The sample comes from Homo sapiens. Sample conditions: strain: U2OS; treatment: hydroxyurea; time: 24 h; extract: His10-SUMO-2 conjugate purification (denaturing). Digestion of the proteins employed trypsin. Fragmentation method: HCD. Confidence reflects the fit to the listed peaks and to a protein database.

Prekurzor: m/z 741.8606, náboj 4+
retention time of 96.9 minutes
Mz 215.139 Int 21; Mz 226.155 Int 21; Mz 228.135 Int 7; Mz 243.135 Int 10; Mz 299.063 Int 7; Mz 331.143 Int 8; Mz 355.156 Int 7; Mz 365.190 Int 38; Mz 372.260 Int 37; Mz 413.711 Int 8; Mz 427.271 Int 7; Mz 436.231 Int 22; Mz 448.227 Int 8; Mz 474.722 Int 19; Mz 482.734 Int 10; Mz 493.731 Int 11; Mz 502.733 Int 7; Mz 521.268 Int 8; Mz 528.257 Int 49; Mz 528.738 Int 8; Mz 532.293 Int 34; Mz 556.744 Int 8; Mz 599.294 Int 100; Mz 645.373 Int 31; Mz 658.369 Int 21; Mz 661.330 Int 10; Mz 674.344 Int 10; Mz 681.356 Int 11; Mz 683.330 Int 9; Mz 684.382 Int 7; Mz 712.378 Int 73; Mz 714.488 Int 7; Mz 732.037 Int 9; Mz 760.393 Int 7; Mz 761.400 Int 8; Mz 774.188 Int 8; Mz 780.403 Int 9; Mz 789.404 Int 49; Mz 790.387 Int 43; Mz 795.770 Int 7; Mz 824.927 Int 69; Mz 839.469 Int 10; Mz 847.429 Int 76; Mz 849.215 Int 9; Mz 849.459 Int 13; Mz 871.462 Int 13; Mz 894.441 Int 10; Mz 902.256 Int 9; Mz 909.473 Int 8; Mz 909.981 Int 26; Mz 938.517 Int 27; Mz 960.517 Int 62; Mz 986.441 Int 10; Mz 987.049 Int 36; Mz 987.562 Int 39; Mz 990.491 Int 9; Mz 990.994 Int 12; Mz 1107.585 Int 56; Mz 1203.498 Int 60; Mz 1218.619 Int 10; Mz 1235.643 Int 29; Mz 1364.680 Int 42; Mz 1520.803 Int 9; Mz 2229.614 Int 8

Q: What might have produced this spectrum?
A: (carb)-AIHYALNC(cam)C(cam)GLAGGVEQFISDIC(cam)PKK
Estimated confidence: 99%

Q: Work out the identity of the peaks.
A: b5+ at 599.294; y7+ at 847.429; b6+ at 712.378; y15++ at 824.927; y8+ at 960.517; b10+ at 1203.498; y9+ at 1107.585; y14++ at 789.404; b4+ at 528.257; y11+ at 1364.680; b3+ at 365.190; y3+ at 372.260; y4+ at 532.293; y5+ at 645.373; y10+ at 1235.643; y17++ at 909.981; int(PK) at 226.155; b8++ at 493.731; y10-NH3+ at 1218.619; b8+ at 986.441; y11-NH3++ at 674.344; y13+ at 1520.803; y14-H2O++ at 780.403; b7++ at 413.711; int(C(cam)GL) at 331.143; b2+ at 228.135; a6+ at 684.382; y6+ at 760.393

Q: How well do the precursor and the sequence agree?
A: The calculated m/z comes out at 741.8596, for an error of +1.4 ppm.

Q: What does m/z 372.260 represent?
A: It is y3+ at m/z 372.260: the last 3 residues (PKK), charge 1+.